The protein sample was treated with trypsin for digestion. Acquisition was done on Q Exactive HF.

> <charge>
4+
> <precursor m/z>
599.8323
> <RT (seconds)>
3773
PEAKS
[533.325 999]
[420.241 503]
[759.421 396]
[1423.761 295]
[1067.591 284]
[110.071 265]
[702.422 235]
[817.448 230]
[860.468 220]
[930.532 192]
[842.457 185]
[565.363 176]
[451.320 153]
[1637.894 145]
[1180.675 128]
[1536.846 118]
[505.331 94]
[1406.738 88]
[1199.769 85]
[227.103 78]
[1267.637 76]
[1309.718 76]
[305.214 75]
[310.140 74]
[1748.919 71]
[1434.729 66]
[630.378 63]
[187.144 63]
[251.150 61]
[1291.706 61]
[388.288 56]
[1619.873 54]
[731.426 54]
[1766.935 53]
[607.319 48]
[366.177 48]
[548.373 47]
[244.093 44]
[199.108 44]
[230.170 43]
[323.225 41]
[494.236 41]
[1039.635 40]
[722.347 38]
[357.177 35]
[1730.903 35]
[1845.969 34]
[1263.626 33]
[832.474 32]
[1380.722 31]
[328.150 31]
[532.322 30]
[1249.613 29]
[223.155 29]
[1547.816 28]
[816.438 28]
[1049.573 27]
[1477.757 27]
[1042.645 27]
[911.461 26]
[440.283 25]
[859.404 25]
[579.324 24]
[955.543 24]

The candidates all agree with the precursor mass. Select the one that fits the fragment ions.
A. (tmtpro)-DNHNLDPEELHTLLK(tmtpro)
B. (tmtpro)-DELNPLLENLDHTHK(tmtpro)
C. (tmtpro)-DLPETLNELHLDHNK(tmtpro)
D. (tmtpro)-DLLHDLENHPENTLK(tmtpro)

Final answer: C, (tmtpro)-DLPETLNELHLDHNK(tmtpro). Per candidate, the matched b and y ions number 2 for A, 2 for B, 17 for C and 3 for D.

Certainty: very strong, 99%
Explained peaks: 533.325 b2+, 420.241 b1+, 759.421 b4+, 1423.761 y9+, 1067.591 y6+, 110.071 imm(H), 702.422 y3+, 817.448 y4+, 860.468 b5+, 930.532 y5+, 842.457 b5-H2O+, 565.363 y2+, 451.320 y1+, 1637.894 y11+, 1180.675 y7+, 1536.846 y10+, 505.331 a2+, 1406.738 y9-NH3+, 227.103 PE internal, 1309.718 y8+, 305.214 cleaved tag, 310.140 PET-H2O internal, 1748.919 y12-H2O+, 630.378 b3+, 251.150 LH internal, 1291.706 y8-H2O+, 1619.873 y11-H2O+, 731.426 a4+, 1766.935 y12+, 366.177 HLD internal, 244.093 NE internal, 199.108 PE-CO internal, 494.236 NELH internal, 357.177 LNE internal, 1845.969 y13-H2O+, 832.474 a5+, 328.150 PET internal, 223.155 LH-CO internal, 1049.573 y6-H2O+, 955.543 b6-H2O+